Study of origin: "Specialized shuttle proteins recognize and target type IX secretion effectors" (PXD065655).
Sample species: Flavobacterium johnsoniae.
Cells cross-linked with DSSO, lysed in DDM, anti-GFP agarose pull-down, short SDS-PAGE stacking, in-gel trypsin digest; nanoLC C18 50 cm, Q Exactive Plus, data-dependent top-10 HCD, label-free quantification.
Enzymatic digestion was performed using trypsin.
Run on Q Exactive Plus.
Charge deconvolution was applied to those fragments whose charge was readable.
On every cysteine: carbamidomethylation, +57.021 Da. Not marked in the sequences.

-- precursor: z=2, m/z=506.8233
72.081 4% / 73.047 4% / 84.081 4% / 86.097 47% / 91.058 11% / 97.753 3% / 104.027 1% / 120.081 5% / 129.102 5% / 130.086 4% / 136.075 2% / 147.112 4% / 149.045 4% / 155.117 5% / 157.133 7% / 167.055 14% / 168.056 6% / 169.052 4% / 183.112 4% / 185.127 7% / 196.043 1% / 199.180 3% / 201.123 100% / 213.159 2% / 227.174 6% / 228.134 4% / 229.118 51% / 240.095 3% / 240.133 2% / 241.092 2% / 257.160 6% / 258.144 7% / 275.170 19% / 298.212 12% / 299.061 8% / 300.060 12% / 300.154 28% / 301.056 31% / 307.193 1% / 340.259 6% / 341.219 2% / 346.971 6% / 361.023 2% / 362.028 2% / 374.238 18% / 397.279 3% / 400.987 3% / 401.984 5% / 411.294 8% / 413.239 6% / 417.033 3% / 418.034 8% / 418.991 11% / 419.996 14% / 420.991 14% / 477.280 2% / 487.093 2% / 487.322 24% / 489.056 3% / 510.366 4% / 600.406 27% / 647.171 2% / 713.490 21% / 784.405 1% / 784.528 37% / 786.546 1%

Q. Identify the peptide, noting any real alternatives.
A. N(deam)LALILVQK, 0.98

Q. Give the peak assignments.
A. 147.11 -> y1 | 275.17 -> y2 | 374.24 -> y3 | 487.32 -> y4 | 600.41 -> y5 | 713.49 -> y6 | 784.53 -> y7 | 229.12 -> b2 | 300.15 -> b3 | 413.24 -> b4 | 129.10 -> y1-18 | 130.09 -> y1-17 | 257.16 -> y2-18 | 258.14 -> y2-17 | 201.12 -> a2 | 157.13 -> LA-28 internal | 185.13 -> LA internal | 199.18 -> LI-28 internal | 213.16 -> LV internal | 227.17 -> LI internal | 228.13 -> VQ internal | 298.21 -> LAL internal | 340.26 -> LIL internal | 341.22 -> LVQ internal | 411.29 -> LALI internal | 72.08 -> immonium V | 84.08 -> immonium K-17 | 86.10 -> immonium L/I